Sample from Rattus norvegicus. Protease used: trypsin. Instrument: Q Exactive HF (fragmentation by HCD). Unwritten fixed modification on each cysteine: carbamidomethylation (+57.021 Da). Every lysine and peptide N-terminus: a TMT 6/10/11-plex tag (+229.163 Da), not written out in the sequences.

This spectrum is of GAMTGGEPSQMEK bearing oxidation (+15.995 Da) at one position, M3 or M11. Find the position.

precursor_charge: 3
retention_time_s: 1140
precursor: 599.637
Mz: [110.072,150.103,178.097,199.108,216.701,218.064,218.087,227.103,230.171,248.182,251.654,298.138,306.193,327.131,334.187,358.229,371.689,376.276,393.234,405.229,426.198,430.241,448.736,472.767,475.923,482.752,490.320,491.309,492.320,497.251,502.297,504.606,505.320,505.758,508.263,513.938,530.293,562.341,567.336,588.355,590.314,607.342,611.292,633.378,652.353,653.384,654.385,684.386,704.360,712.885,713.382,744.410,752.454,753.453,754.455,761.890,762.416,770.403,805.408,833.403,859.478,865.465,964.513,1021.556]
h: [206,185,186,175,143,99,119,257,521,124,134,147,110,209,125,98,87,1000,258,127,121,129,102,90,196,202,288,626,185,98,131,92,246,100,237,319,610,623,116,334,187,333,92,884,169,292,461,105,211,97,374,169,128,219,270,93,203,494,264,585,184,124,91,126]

The peptide is GAMTGGEPSQM(ox)EK; the site is M11. It is M11, and not M3, that fits y6^2 at 482.752, b6 at 704.360 and b7 at 833.403.

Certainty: near certain
Explained peaks: y1 (376.28); b7 (833.40); whole tag (230.17); y3-64 (588.36); a7 (805.41); y2 (505.32); b6 (704.36); y6^2 (482.75); b4 (590.31); y3 (652.35); b2 (358.23)
Probably mixed in: YHPDKNPDNPEAADK [z=4] - b2 (530.29); y3 (562.34); y4 (633.38); y5 (762.42); y6 (859.48)